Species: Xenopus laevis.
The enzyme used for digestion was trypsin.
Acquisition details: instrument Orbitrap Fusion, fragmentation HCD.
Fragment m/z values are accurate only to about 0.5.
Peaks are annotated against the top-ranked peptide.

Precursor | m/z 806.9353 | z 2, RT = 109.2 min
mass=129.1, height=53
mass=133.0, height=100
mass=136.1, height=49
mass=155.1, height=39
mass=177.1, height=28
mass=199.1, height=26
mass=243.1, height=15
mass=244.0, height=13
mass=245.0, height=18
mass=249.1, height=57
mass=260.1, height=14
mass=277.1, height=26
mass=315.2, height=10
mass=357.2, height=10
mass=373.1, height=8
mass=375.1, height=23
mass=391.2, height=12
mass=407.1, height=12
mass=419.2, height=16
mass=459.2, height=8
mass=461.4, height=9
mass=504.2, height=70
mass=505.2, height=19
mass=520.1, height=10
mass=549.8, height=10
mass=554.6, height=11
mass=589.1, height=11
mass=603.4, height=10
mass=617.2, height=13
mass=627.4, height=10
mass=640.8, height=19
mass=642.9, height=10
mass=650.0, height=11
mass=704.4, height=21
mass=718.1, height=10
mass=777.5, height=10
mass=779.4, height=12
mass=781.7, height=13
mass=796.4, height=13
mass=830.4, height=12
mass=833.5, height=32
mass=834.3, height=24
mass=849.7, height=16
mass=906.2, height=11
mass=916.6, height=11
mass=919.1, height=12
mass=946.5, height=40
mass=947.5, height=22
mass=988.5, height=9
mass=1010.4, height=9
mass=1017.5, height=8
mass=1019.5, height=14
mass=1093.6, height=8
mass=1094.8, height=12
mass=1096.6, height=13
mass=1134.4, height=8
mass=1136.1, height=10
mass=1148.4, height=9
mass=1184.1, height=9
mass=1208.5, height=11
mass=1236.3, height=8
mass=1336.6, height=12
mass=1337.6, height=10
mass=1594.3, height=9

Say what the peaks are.
260.1: y2 +LK, 407.1: y3 +F, 504.2: y4 +P, 617.2: y5 +L, 704.4: y6 +S, 833.5: y7 +E, 946.5: y8 +I, 1093.6: y9 +F, 277.1: b2 +LY, 520.1: b4 +EN, 129.1: y1-H2O, 243.1: y2-NH3, 249.1: a2, 1336.6: b11-NH3 or y11, 136.1: imm Y, 505.2: y4 isotope, 947.5: y8 isotope

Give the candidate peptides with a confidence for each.
LYENFIESLPFLK, secure